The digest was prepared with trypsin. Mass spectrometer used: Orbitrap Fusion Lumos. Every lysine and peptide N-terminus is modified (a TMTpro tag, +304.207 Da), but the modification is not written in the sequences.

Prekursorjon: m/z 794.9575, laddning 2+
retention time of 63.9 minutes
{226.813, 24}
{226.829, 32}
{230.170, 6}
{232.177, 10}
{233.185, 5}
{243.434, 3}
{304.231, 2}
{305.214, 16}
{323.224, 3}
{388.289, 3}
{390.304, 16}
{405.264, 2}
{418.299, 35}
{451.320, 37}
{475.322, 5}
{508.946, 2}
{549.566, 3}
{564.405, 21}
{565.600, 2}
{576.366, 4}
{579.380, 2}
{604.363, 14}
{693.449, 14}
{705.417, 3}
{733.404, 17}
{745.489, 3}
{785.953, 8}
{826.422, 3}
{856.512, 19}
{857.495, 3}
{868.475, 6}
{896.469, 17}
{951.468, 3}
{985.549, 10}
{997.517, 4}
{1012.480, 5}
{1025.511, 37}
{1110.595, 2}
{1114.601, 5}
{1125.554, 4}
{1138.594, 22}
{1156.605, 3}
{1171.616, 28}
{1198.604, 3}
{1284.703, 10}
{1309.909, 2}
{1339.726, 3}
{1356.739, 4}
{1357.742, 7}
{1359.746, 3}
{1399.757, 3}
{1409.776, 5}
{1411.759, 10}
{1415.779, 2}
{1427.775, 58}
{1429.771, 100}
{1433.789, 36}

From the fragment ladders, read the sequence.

The precursor's neutral mass is 1587.900 Da, given m/z 794.9575 and charge 2+.

Reading from the C-terminal end, the y series starts at water plus a proton (19.018):
y1 451.320: +432.302 = K(+304.21)
y2 564.405: +113.085 = L/I
y3 693.449: +129.044 = E
y4 856.512: +163.063 = Y
y5 985.549: +129.037 = E
y6 1114.601: +129.052 = E
y7 1171.616: +57.015 = G
MH+ - last y ion: 417.29 = L/I with the terminal +304.21

b ions read from the N-terminal end; the starting point is a proton (1.007):
b1 418.299: +417.292 = L/I with the terminal +304.21
b2 475.322: +57.023 = G
b3 604.363: +129.041 = E
b4 733.404: +129.041 = E
b5 896.469: +163.065 = Y
b6 1025.511: +129.042 = E
b7 1138.594: +113.083 = L/I
Interval from the last b ion to the full peptide (MH+ less H2O): 432.30 = K(+304.21)

Match: IGEEYELK, calculated mass 1587.901 Da. The steps do not tell L from I, so the letters chosen there are not shown by the ladders.

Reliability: 0.99
Annotated peaks:
  305.214 cleaved tag
  390.304 a1
  418.299 b1
  451.320 y1
  475.322 b2
  564.405 y2
  576.366 a3
  604.363 b3
  693.449 y3
  733.404 b4
  785.953 precursor-H2O++
  856.512 y4
  868.475 a5
  896.469 b5
  985.549 y5
  997.517 a6
  1025.511 b6
  1110.595 a7
  1114.601 y6
  1138.594 b7
  1171.616 y7